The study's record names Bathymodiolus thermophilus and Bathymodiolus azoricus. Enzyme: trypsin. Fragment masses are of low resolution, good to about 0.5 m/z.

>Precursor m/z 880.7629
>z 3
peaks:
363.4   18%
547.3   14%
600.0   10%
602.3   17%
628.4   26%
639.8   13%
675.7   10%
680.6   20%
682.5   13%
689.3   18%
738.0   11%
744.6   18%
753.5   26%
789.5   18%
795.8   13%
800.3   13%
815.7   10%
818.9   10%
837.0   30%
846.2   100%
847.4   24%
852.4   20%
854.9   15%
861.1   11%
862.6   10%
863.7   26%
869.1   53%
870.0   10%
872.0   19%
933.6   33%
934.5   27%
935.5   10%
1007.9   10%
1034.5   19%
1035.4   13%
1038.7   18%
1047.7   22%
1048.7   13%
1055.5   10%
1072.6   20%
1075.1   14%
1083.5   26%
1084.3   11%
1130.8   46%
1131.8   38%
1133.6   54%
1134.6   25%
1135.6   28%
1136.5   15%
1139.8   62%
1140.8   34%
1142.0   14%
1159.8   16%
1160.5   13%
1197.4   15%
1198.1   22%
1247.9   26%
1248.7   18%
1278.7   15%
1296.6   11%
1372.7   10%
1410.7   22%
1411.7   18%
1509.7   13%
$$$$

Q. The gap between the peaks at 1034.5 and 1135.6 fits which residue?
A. They sit 101.1 apart, and that matches threonine (T) (residue mass 101.0).

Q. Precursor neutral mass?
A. 2639.267 Da, which is the difference m/z − 1.00728 multiplied by 3.

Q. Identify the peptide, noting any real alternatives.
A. ANTVKDSANNYVVETTSGNQAIDTK (confidence 0.99)

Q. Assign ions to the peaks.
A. 363.4 -> y3, 547.3 -> y5, 639.8 -> b12(2+), 682.5 -> y13(2+), 689.3 -> b13(2+), 753.5 -> b14(2+), 789.5 -> y7, 846.2 -> y8 or b16-NH3(2+), 933.6 -> y9, 1034.5 -> y10, 1035.4 -> y10+i, 1038.7 -> b20-H2O(2+), 1047.7 -> b20(2+), 1083.5 -> b21(2+), 1130.8 -> b22-H2O(2+), 1135.6 -> y11, 1136.5 -> y11+i, 1139.8 -> b22(2+), 1160.5 -> b11-H2O, 1197.4 -> b23(2+), 1247.9 -> b24(2+)

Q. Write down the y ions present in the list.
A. y3, y5, y7, y9, y10, y11 and y13.